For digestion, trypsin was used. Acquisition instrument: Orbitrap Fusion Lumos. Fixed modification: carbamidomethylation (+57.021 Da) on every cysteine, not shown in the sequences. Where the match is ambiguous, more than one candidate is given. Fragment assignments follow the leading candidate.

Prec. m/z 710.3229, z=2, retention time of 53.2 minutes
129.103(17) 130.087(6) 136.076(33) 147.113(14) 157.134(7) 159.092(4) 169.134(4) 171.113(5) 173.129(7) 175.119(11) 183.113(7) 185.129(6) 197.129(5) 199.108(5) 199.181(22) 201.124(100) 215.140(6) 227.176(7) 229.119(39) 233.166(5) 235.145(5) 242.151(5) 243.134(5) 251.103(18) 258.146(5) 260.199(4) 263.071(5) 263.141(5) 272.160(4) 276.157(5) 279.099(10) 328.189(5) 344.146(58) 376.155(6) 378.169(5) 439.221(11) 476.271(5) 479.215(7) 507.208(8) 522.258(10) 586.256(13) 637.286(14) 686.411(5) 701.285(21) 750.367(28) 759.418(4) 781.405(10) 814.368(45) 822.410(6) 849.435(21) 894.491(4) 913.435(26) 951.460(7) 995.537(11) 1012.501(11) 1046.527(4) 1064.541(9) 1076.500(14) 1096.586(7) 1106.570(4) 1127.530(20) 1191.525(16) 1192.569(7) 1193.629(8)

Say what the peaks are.
129.103 -> y1-H2O, 130.087 -> y1-NH3, 136.076 -> Y immonium, 147.113 -> y1, 201.124 -> a2, 229.119 -> b2, 235.145 -> int YV-CO, 251.103 -> int DY-CO, 258.146 -> y2-H2O, 263.071 -> int DM(ox), 263.141 -> int YV, 276.157 -> y2, 279.099 -> int DY, 328.189 -> int VLD, 344.146 -> b3, 376.155 -> int LDM(ox), 378.169 -> int DYV, 439.221 -> y3, 479.215 -> a4, 507.208 -> b4, 522.258 -> y4-CH4SO, 586.256 -> y4, 637.286 -> y5-CH4SO, 701.285 -> y5, 750.367 -> y6-CH4SO, 814.368 -> y6, 849.435 -> y7-CH4SO, 913.435 -> y7, 1012.501 -> y8-CH4SO, 1076.500 -> y8, 1127.530 -> y9-CH4SO, 1191.525 -> y9

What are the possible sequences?
DLDYVLDM(ox)YEK - 0.99